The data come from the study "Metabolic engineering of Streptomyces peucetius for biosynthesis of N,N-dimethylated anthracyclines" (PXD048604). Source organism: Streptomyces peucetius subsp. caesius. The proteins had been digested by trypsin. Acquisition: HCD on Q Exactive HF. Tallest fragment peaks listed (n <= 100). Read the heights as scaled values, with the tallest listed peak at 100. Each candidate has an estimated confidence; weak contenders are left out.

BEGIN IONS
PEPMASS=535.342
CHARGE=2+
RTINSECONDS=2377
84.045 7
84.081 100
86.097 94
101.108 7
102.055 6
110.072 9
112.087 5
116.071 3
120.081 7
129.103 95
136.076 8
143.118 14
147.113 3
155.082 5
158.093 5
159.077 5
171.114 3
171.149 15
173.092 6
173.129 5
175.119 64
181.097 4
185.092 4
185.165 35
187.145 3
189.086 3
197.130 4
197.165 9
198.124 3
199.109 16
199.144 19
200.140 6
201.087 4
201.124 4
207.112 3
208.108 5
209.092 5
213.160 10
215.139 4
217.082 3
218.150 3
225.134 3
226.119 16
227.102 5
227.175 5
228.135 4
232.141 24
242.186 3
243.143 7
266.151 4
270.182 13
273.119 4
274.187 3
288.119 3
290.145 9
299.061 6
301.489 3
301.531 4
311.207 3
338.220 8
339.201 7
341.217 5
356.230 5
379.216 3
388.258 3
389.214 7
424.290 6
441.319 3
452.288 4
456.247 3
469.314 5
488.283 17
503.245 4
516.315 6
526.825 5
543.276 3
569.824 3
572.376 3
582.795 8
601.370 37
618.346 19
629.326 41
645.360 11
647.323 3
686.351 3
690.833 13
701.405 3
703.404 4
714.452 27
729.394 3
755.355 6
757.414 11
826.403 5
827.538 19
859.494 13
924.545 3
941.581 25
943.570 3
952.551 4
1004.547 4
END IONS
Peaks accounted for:
| m/z | ion |
|---|---|
| 175.12 | y1 |
| 290.15 | y2 |
| 389.21 | y3 |
| 488.28 | y4 |
| 601.37 | y5 |
| 714.45 | y6 |
| 827.54 | y7 |
| 941.58 | y8 |
| 243.14 | b2 |
| 356.23 | b3 |
| 469.31 | b4 |
| 158.09 | y1-NH3 |
| 273.12 | y2-NH3 |
| 924.55 | y8-NH3 |
| 225.13 | b2-H2O |
| 226.12 | b2-NH3 |
| 338.22 | b3-H2O |
| 339.20 | b3-NH3 |
| 452.29 | b4-NH3 |
| 101.11 | a1 |
| 441.32 | a4 |
| 526.83 | p-NH3++ |
| 341.22 | internal-NLL |
| 84.08 | imm. K-NH3 |
| 86.10 | imm. L/I |
| 112.09 | imm. R-NH3 |
Putative IDs:
#1 KNLLLVVDR [99%]
PTMs: none | Intensity explained: 45% | Protein match: Large ribosomal subunit protein uL4 (rplD, A0ABY6IA68) | Location: 150-158 | Species: Streptomyces peucetius | Neutral mass: 1068.669 Da